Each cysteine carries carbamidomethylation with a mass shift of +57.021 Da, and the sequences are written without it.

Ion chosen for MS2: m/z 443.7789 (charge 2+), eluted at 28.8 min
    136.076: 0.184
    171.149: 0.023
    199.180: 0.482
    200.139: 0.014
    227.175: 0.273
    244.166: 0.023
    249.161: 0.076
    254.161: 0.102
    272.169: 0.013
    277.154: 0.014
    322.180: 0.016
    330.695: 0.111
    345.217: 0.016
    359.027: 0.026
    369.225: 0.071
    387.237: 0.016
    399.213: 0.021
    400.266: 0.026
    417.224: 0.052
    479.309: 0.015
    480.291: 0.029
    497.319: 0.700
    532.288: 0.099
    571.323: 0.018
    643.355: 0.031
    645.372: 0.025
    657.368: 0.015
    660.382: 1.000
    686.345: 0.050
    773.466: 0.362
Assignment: ILYPRPK [0.99]
Precursor error: -0.4 ppm
Protein match: Short coiled-coil protein (SCOC, Q9UIL1)
Position in protein: 66-72
Precursor neutral mass: 885.543 Da
Residues whose order the peaks leave open: P6-K7
Peaks accounted for:
244.17 y2 +PK
400.27 y3 +R
497.32 y4 +P
249.16 y4++
660.38 y5 +Y
330.70 y5++
773.47 y6 +L
387.24 y6++
227.18 b2 +IL
479.31 y4-H2O
480.29 y4-NH3
643.36 y5-NH3
322.18 y5-NH3++
199.18 a2
254.16 internal-PR
277.15 internal-LY
417.22 internal-YPR
136.08 immonium Y

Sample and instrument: The material is from Homo sapiens. Proteolytic enzyme: trypsin. Fragmentation = HCD.